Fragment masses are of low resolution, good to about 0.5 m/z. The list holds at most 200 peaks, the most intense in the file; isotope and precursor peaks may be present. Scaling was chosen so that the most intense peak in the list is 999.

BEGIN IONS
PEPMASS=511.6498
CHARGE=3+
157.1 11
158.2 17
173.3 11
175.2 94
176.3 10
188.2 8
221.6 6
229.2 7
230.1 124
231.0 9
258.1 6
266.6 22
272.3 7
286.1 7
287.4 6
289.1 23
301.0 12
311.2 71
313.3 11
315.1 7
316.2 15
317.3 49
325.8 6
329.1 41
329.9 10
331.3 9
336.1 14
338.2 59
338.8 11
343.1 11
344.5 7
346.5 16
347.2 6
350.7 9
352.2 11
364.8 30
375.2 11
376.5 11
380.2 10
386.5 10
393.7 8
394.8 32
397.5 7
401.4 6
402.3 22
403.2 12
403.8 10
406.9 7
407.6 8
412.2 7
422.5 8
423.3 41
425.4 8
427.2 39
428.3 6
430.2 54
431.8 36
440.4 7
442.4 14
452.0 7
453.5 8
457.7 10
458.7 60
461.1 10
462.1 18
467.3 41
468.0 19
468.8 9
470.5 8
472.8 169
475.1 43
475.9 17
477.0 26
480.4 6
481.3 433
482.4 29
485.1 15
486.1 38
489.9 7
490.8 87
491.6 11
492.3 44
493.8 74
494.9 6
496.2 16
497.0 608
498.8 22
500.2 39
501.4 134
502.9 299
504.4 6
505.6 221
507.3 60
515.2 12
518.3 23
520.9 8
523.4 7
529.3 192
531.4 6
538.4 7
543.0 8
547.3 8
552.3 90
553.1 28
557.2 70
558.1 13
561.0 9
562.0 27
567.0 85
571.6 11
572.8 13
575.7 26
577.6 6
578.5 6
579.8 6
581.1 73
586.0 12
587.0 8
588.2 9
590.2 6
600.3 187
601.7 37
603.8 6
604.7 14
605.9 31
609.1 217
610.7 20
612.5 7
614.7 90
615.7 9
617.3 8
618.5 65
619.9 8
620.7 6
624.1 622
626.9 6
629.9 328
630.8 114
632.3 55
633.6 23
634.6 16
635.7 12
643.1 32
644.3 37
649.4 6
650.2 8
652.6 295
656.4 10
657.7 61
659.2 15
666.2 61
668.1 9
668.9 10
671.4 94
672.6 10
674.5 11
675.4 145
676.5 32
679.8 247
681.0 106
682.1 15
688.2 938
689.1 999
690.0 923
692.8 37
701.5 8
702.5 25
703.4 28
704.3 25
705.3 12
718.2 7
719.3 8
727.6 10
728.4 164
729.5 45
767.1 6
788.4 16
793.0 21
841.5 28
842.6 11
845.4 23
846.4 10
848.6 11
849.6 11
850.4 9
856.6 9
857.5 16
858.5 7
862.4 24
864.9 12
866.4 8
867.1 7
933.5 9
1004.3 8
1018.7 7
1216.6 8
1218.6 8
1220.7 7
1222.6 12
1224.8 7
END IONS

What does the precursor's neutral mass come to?
Using (m/z − 1.00728) × 3, the mass is 1531.928 Da.

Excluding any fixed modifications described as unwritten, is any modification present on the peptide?
Yes, specifically a TMT 6/10/11-plex tag on the N-terminus, carbamidomethylation on C8 and a TMT 6/10/11-plex tag on K9.

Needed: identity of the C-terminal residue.
Arginine (R).

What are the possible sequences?
(tmt)-SLVAAGLC(cam)K(tmt)R (99%)

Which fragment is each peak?
m/z 175.2: y1
m/z 289.1: a1
m/z 317.3: b1
m/z 364.8: b6++
m/z 402.3: a2
m/z 430.2: b2
m/z 431.8: y5++
m/z 467.3: y6++
m/z 501.4: b8++ or a3
m/z 502.9: y7++
m/z 505.6: parent-H2O+++
m/z 529.3: b3
m/z 552.3: y8++
m/z 600.3: b4
m/z 609.1: y9++
m/z 671.4: b5
m/z 672.6: b5 13C
m/z 675.4: y3-NH3
m/z 676.5: y3-NH3 13C
m/z 679.8: b9++
m/z 728.4: b6
m/z 729.5: b6 13C
m/z 841.5: b7
m/z 842.6: b7 13C
m/z 862.4: y5

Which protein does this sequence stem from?
S-adenosylmethionine synthase 2 (SAM2, P19358), residues 293 to 302 (not unique: other genes encoding it, 1).

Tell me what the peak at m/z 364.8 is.
Assignment for m/z 364.8: b6++, i.e. the first 6 residues (SLVAAG), charge 2+.